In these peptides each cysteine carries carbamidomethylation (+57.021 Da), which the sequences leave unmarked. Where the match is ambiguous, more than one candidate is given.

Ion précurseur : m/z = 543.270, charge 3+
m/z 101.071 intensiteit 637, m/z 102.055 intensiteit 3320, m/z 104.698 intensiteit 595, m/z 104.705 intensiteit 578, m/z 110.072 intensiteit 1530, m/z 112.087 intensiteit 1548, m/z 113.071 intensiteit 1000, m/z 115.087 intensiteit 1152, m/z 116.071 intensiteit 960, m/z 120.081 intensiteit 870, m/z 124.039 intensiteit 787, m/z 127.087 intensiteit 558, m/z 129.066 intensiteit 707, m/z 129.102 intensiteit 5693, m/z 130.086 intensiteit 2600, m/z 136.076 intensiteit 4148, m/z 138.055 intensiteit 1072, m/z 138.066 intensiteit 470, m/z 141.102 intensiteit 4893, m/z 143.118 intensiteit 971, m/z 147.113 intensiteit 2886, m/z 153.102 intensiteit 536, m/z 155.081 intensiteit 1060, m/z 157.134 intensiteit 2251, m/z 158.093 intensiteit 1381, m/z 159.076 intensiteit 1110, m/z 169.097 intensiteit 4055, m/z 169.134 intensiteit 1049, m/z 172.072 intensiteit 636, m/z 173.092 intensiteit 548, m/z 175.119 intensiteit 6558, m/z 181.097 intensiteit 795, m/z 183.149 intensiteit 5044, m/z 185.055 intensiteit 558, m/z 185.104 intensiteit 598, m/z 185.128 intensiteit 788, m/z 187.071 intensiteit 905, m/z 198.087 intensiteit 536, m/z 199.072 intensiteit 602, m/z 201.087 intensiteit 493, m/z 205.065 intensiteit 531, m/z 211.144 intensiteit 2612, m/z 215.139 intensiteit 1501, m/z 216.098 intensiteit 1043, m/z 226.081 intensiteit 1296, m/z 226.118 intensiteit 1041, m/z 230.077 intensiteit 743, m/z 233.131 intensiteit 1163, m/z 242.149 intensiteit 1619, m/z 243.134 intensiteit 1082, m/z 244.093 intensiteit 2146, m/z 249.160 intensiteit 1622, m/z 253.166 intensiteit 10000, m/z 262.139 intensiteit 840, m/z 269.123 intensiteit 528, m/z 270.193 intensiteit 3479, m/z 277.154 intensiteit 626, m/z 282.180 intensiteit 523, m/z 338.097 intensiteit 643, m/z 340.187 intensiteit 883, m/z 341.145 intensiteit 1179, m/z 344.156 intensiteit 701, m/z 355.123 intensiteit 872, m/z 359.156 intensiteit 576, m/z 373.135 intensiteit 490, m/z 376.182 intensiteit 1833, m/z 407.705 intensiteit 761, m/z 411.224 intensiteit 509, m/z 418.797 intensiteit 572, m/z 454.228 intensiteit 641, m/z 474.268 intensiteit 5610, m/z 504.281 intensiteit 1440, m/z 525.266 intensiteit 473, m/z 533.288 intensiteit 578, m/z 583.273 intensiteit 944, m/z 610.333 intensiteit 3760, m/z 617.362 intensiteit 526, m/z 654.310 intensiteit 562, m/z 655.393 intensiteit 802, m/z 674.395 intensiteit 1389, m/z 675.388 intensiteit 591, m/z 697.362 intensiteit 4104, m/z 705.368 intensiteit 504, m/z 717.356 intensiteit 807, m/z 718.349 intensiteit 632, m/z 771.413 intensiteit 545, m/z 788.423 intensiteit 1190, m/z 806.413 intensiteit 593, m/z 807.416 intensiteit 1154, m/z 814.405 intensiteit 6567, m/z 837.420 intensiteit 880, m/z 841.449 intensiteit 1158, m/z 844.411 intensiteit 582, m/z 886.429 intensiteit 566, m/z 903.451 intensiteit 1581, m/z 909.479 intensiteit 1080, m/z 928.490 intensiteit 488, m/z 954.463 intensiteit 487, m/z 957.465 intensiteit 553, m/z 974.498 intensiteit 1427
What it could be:
- APIENEANN[Deamidated]GLKNDK (confidence 0.55)
- APIENEAN[Deamidated]NGLKNDK (confidence 0.40)
Fragment annotation under the best match: 102.06 (E immonium), 129.10 (y1-H2O), 130.09 (y1-NH3), 141.10 (a2), 147.11 (y1), 169.10 (b2), 262.14 (y2), 282.18 (b3), 359.16 (y3-NH3), 376.18 (y3), 411.22 (b4), 504.28 (y4), 525.27 (b5), 617.36 (y5), 654.31 (b6), 814.41 (p++), 886.43 (y8-NH3), 903.45 (y8), 957.47 (y9-NH3), 974.50 (y9)

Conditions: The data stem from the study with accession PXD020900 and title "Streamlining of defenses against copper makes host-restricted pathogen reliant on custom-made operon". The specimen is from Bordetella bronchiseptica. Enzymatic digestion was performed using trypsin. The peptides were measured on Q Exactive.